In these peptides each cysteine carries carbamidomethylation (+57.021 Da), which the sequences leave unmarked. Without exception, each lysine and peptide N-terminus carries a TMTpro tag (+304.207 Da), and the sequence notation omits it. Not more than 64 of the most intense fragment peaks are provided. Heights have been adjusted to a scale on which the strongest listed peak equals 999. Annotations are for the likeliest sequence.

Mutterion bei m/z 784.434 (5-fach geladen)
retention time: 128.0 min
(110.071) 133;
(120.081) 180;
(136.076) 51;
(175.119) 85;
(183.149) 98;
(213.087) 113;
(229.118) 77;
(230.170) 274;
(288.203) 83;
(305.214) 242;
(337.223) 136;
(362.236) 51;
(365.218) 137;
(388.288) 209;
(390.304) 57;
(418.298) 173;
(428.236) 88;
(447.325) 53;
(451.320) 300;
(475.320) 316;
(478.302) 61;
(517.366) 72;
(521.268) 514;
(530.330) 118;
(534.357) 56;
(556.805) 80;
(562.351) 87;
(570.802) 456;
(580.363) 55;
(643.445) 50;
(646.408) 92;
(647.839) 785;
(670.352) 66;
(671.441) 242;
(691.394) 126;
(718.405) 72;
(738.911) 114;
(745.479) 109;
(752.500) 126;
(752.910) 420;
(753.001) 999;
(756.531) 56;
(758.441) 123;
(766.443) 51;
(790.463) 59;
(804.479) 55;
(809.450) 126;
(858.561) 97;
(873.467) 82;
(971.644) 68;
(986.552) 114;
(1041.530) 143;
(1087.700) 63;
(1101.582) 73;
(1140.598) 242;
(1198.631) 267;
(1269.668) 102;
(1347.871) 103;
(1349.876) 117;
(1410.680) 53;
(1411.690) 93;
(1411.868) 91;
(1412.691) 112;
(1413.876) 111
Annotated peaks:
647.839: b11^2+
521.268: b8^2+
570.802: b9^2+
752.910: b13^2+
1198.631: y10
1140.598: b9
305.214: tag ion
1041.530: b8
365.218: internal-PGPI
110.071: H immonium
809.450: b14^2+
691.394: internal-EEK
758.441: y6
530.330: y4
986.552: y8
213.087: internal-PD
1269.668: y11
428.236: b6^2+
562.351: internal-EK
175.119: y1
288.203: y2
873.467: y7
229.118: internal-VE
1101.582: y9
718.405: b5
478.302: internal-PGPII
790.463: internal-VEEK
534.357: internal-EK-28
804.479: internal-EEKL
Potential peptides:
#1 AGVGEHADVPGPIIVEEKLEAPDIDLDLELR: 98%
Modified residues: only the fixed ones | Chemical formula: C162[13C]14H287N39[15N]4O56 | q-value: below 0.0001 | Species: Homo sapiens | Observed mass: 3917.134 Da

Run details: The sample was obtained from Homo sapiens. Enzyme used for proteolysis: trypsin. Fragmentation by HCD; spectra measured on Orbitrap Exploris 480.